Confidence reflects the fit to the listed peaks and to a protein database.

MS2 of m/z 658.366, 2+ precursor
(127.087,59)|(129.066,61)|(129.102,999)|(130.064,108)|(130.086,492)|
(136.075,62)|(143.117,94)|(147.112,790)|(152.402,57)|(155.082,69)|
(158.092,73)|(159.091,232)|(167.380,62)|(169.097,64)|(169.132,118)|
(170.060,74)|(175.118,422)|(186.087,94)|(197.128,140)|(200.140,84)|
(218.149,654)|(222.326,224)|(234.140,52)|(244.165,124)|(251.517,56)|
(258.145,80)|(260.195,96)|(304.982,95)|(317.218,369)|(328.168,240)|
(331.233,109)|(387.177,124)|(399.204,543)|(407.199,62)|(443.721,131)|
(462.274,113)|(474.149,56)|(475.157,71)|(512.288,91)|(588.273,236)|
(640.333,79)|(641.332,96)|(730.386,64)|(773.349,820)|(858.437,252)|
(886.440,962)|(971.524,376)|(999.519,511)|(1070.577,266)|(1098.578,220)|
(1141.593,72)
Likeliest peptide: RSGASEANLIVAK
Confidence: very strong
Modified residues: none
Theoretical neutral mass: 1314.7256 Da
Matched intensity: 64%
Bonds covered: 6 of 12
Source protein: Proliferation marker protein Ki-67 (Mki67, E9PVX6)
Location: 587-599
Order not shown by the fragments: R1-E6, A7-N8
Peak assignments: int. GA 129.066 | y(1)-H2O 129.102 | y(1)-NH3 130.086 | y(1) 147.112 | int. AN-CO 158.092 | int. AN 186.087 | y(2)-H2O 200.140 | y(2) 218.149 | y(3) 317.218 | b(8)++ 387.177 | b(9)++ 443.721 | b(6) 588.273 | b(8) 773.349 | a(9) 858.437 | b(9) 886.440 | a(10) 971.524 | b(10) 999.519 | b(11) 1098.578

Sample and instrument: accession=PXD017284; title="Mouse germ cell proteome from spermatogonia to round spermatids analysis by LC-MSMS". The biological source of the sample is Mus musculus. Recorded for this sample: material: male germ cells; fraction: fraction 3. The proteins were cleaved with trypsin. Setup: Q Exactive HF, HCD.